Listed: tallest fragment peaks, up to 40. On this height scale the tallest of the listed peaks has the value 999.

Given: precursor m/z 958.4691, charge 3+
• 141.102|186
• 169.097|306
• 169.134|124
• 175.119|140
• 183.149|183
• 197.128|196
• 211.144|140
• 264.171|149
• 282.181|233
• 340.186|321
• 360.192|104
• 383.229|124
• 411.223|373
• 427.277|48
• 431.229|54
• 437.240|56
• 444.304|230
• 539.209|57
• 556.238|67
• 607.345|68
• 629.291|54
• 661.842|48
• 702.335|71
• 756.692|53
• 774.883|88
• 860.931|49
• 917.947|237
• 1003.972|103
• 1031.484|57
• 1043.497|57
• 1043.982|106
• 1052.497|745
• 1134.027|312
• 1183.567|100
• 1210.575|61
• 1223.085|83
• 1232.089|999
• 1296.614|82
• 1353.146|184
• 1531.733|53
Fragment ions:
y1 175.12
y3 444.30
y11^2+ 661.84
y13^2+ 774.88
y15^2+ 860.93
y16^2+ 917.95
y18^2+ 1003.97
y19^2+ 1052.50
y20^2+ 1134.03
y21^2+ 1183.57
y22^2+ 1232.09
y23^2+ 1296.61
y24^2+ 1353.15
b2 169.10
b3 282.18
b4 411.22
b6 607.35
y3-NH3 427.28
y13-NH3 1531.73
y19-H2O^2+ 1043.50
y19-NH3^2+ 1043.98
y22-H2O^2+ 1223.09
b3-H2O 264.17
a2 141.10
a4 383.23
internal PV-CO 169.13
internal PL-CO 183.15
internal PV 197.13
internal PL 211.14
internal PLE 340.19
internal PVY 360.19
internal PLEP 437.24
internal PGDNAT 556.24
internal PVYPGD 629.29
Proposed sequence: APLEPVYPGDNATPEQMAQYAADLRR (0.99)
Modifications: none | Chemical formula: C125H193N35O41S | Theoretical neutral mass: 2872.3814 Da | Precursor error: +1.4 ppm | Explained intensity: 95% | Protein: Pancreatic polypeptide prohormone (PPY, P01298) | Location: 30-55 | Observed mass: 2872.385 Da | Residues the ladder does not order: A1-P2, G9-D10, A12-T13, P14-E15, Q16-D23, L24-R25

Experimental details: The biological material was derived from Homo sapiens. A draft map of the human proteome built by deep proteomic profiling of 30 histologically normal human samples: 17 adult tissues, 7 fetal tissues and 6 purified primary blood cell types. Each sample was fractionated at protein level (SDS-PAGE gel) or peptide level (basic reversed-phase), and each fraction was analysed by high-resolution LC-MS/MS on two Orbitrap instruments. Experimental condition: clinical group: histologically normal; time: adult; material: pancreas; extract: basic reversed-phase peptide fractionation; method: basic reversed-phase fractionation, LTQ Orbitrap Elite; fraction: 10. The experiment used HCD for fragmentation.